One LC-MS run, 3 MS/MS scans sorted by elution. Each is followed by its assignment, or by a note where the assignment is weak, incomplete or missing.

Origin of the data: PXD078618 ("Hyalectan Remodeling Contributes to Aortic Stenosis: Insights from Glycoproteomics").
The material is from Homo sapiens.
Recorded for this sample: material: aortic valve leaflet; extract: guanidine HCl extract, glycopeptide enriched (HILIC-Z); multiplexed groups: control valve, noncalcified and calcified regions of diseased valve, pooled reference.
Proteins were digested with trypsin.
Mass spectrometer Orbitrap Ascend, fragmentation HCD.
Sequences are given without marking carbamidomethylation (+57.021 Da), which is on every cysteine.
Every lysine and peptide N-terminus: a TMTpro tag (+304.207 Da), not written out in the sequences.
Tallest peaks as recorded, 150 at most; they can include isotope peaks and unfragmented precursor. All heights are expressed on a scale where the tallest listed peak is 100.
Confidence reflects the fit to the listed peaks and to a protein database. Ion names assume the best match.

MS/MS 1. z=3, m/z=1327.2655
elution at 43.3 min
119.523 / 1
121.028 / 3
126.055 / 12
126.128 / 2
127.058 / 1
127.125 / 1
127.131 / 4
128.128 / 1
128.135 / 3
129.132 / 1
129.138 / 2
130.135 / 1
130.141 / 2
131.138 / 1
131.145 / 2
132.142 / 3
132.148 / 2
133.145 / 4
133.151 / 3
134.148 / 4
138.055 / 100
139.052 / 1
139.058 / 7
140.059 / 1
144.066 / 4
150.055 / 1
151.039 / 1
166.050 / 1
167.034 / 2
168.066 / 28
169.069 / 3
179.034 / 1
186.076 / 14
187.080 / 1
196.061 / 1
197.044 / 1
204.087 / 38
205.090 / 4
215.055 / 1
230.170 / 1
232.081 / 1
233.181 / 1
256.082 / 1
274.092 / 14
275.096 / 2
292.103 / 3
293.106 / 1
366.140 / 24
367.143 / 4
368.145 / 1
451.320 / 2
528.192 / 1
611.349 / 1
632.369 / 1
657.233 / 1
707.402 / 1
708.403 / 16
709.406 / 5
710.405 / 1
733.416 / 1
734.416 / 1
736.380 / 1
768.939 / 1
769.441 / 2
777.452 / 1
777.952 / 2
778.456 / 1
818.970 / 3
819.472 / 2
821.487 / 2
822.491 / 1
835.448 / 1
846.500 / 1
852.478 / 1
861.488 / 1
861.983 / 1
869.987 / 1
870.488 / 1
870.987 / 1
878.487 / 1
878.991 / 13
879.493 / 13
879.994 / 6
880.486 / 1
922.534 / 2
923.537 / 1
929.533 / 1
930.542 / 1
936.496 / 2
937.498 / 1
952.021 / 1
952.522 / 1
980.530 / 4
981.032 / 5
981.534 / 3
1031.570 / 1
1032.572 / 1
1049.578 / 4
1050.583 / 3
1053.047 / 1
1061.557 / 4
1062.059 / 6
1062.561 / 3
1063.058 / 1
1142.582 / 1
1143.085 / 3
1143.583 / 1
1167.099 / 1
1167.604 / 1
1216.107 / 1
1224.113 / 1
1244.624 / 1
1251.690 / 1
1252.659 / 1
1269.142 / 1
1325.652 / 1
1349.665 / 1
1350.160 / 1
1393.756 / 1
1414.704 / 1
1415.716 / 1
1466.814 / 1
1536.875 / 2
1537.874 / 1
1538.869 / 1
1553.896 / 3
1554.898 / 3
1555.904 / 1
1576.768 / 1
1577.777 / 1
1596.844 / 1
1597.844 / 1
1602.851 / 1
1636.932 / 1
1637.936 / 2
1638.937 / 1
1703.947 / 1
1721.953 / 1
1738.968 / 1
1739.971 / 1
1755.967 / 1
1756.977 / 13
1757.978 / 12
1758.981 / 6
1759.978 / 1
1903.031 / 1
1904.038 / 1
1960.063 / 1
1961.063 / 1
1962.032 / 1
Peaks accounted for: 451.320 y1 +K; 708.403 y3 +PC; 821.487 y4 +L; 922.534 y5 +T; 846.500 b6; 138.055 HexNAc fragment; 144.066 HexNAc fragment; 168.066 HexNAc-2H2O; 186.076 HexNAc-H2O; 204.087 HexNAc; 366.140 HexHexNAc; 528.192 Hex2HexNAc; 777.452 Y0 2+; 878.991 Y1 2+; 980.530 Y2 2+; 1061.557 Y3 2+; 1142.582 Y4 2+; 1553.896 Y0; 1756.977 Y1; 126.128 reporter ion; 127.125 reporter ion; 127.131 reporter ion; 128.128 reporter ion; 128.135 reporter ion; 129.132 reporter ion; 129.138 reporter ion; 130.135 reporter ion; 130.141 reporter ion; 131.138 reporter ion; 131.145 reporter ion; 132.142 reporter ion; 132.148 reporter ion; 133.145 reporter ion; 133.151 reporter ion; 134.148 reporter ion; 139.058 HexNAc fragment 13C; 169.069 HexNAc-2H2O 13C; 187.080 HexNAc-H2O 13C; 205.090 HexNAc 13C; 367.143 HexHexNAc 13C; 368.145 HexHexNAc 13C2; 709.406 y3 13C; 710.405 y3 13C2; 777.952 Y0 2+ 13C; 778.456 Y0 2+ 13C2; 822.491 y4 13C; 879.493 Y1 2+ 13C; 879.994 Y1 2+ 13C2; 923.537 y5 13C; 981.032 Y2 2+ 13C; 981.534 Y2 2+ 13C2; 1062.059 Y3 2+ 13C; 1062.561 Y3 2+ 13C2; 1063.058 Y3 2+ 13C3; 1143.085 Y4 2+ 13C; 1143.583 Y4 2+ 13C2; 1554.898 Y0 13C; 1555.904 Y0 13C2; 1757.978 Y1 13C; 1758.981 Y1 13C2; 1759.978 Y1 13C3
Best hit: GGNVTLPCK carrying about 2426 Da of N-glycan of unsettled composition
ID confidence: 0.90
Alternatives: none

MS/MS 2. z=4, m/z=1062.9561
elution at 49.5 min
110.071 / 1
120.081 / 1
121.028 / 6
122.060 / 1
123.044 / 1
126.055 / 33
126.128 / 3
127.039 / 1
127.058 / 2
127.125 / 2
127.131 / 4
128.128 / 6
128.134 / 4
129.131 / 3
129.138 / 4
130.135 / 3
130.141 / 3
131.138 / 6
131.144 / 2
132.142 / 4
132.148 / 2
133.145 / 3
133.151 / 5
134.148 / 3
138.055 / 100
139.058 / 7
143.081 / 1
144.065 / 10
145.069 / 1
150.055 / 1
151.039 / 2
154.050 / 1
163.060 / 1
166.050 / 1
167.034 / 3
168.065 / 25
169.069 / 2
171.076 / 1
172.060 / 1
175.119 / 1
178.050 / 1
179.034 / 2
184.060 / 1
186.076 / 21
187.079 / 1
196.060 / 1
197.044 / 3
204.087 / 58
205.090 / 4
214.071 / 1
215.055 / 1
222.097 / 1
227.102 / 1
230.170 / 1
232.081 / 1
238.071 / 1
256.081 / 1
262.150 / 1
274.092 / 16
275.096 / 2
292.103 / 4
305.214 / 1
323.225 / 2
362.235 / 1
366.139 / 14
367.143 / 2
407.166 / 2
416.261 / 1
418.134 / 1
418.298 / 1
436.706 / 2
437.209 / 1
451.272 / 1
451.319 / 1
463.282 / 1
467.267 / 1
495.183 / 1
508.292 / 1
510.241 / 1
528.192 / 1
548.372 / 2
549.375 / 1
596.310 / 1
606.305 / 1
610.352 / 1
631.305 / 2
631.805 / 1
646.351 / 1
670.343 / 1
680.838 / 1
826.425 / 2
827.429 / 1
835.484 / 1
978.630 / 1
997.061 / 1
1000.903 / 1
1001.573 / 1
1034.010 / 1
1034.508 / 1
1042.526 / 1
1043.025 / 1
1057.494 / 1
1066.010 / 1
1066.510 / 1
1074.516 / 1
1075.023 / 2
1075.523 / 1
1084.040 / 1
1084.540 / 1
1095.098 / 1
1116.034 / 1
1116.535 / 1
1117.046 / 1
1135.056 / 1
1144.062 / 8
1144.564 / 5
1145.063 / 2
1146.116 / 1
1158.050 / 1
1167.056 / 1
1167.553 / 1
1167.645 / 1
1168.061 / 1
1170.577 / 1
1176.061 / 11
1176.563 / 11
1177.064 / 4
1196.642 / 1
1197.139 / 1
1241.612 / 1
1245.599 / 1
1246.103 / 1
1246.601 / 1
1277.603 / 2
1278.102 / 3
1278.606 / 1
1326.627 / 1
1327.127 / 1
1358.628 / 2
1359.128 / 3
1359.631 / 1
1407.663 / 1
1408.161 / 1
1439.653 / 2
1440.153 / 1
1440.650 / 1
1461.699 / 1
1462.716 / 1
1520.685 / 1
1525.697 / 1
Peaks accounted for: nothing assigned
Best hit: not identified

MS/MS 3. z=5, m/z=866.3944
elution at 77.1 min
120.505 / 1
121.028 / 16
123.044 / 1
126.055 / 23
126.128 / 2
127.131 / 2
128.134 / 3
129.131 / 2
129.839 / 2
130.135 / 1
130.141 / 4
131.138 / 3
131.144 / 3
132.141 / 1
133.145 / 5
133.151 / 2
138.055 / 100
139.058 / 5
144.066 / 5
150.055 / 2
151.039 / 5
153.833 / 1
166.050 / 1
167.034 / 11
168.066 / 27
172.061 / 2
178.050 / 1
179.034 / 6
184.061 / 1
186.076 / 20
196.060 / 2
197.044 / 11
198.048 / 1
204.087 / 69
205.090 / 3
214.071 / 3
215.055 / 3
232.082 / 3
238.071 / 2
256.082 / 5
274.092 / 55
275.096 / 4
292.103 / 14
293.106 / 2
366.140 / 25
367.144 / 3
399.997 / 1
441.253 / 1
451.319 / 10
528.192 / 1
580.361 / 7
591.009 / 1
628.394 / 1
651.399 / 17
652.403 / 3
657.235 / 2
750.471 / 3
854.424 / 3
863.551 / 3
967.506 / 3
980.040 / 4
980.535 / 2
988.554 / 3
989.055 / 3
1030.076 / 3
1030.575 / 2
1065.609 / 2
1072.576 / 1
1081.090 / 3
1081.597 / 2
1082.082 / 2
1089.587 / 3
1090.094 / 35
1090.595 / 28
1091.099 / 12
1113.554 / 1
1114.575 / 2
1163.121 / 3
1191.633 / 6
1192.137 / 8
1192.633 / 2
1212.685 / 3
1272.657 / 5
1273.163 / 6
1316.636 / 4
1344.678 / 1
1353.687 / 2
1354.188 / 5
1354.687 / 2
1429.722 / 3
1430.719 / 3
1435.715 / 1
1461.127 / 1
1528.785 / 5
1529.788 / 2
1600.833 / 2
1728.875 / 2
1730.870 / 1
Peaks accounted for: 451.319 y1 +K; 580.361 y2 +E; 651.399 y3 +A; 750.471 y4 +V; 863.551 y5 +L; 1065.609 y7 +SD; 1212.685 y8 +F; 1113.554 b7; 138.055 HexNAc fragment; 144.066 HexNAc fragment; 168.066 HexNAc-2H2O; 186.076 HexNAc-H2O; 204.087 HexNAc; 274.092 NeuAc-H2O; 292.103 NeuAc; 366.140 HexHexNAc; 528.192 Hex2HexNAc; 657.235 HexHexNAcNeuAc; 988.554 Y0 2+; 1090.094 Y1 2+; 1163.121 Y1+Fuc 2+; 1191.633 Y2 2+; 1272.657 Y3 2+; 1353.687 Y4 2+; 126.128 reporter ion; 127.131 reporter ion; 128.134 reporter ion; 129.131 reporter ion; 130.135 reporter ion; 130.141 reporter ion; 131.138 reporter ion; 131.144 reporter ion; 132.141 reporter ion; 133.145 reporter ion; 133.151 reporter ion; 139.058 HexNAc fragment 13C; 205.090 HexNAc 13C; 275.096 NeuAc-H2O 13C; 293.106 NeuAc 13C; 367.144 HexHexNAc 13C; 652.403 y3 13C; 989.055 Y0 2+ 13C; 1090.595 Y1 2+ 13C; 1091.099 Y1 2+ 13C2; 1192.137 Y2 2+ 13C; 1192.633 Y2 2+ 13C2; 1273.163 Y3 2+ 13C; 1354.188 Y4 2+ 13C; 1354.687 Y4 2+ 13C2
Best hit: N[Glycan:HexNAc4Hex5Fuc1NeuAc2]MTLFSDLVAEK at M+1
ID confidence: 0.90
Alternatives: none
Mods: an N-glycan of composition HexNAc4Hex5Fuc1NeuAc2 on N1; Matched intensity: 76%; Cleavages seen: 7 of 11; Organism: Homo sapiens; Residues whose order the peaks leave open: N1-L4, S6-D7